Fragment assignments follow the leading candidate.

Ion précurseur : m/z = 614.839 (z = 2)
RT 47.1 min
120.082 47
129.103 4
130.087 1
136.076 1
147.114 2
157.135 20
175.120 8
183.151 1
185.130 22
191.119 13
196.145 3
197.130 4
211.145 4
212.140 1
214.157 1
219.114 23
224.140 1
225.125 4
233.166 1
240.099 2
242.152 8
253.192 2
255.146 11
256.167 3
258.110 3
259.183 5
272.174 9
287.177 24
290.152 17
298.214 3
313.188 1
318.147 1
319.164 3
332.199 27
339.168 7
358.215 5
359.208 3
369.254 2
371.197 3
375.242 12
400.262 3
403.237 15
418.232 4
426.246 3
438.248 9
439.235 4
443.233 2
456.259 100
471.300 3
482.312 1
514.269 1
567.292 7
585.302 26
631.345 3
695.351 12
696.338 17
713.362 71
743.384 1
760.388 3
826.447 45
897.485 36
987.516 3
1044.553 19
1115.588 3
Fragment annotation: imm(F) 120.08; a2 157.14; y1 175.12; b2 185.13; int(AF-CO) 191.12; int(IQ-CO) 214.16; int(AF) 219.11; int(QE-H2O) 240.10; int(IQ) 242.15; y2-NH3 255.15; int(QE) 258.11; y2 272.17; int(AFA) 290.15; int(AIQ) 313.19; b3 332.20; y3 359.21; int(IQE) 371.20; a4 375.24; b4 403.24; y4-H2O 438.25; y4-NH3 439.24; y4 456.26; y9-NH3++ 514.27; y5-H2O 567.29; y5 585.30; y6-H2O 695.35; y6-NH3 696.34; y6 713.36; y7 826.45; y8 897.49; y9 1044.55; y10 1115.59
Proposed sequence: LAFAIQEPSPR
Match probability: 99%
Elemental formula: C56H89N15O16 | Monoisotopic mass: 1227.6612 Da | Matched intensity: 84% | Backbone bonds with an ion: 10 of 10 | From protein: Transmembrane protein 108 (TMEM108, Q6UXF1) | Protein positions: 25-35 | Protein's organism: Homo sapiens | Order taken from the database: none

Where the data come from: organism=Homo sapiens. Spectra were acquired by HCD fragmentation.